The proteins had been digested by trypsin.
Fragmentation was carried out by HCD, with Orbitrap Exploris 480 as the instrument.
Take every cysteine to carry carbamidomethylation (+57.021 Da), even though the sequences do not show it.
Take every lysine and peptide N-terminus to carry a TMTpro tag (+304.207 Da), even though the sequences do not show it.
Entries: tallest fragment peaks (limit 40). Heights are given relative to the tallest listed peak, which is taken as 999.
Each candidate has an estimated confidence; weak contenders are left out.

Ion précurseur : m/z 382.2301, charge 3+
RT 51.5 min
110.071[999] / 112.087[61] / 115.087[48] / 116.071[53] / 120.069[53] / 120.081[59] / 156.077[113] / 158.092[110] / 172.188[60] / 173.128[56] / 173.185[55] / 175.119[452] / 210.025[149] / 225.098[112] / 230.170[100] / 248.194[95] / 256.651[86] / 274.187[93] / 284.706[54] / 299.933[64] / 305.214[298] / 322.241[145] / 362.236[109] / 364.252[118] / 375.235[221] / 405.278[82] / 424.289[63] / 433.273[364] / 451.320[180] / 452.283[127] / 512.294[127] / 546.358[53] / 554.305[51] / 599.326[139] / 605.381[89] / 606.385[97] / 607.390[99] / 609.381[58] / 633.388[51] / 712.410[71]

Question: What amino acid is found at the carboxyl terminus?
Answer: Arginine [R].

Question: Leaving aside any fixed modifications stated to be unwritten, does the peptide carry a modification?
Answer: Negative.

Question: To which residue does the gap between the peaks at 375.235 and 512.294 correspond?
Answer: Taking the difference yields 137.059, in agreement with histidine (H), residue mass 137.059.

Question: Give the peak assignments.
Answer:
* 175.119 = y1 +R
* 375.235 = y3 +SL
* 512.294 = y4 +H
* 256.651 = y4++
* 599.326 = y5 +S
* 712.410 = y6 +L
* 433.273 = b1 +Q
* 546.358 = b2 +L
* 633.388 = b3 +S
* 158.092 = y1-NH3
* 405.278 = a1
* 225.098 = SH internal
* 110.071 = imm(H)
* 112.087 = imm(R-NH3)
* 305.214 = cleaved tag

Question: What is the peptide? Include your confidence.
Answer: QLSHSLR
Assignment confidence: very strong, 99%
Next best: n/a

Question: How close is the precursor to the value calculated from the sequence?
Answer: The theoretical value, m/z 382.2301, yields a relative error of 0.0 ppm.

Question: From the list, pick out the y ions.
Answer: y1, y3, y4, y5 and y6.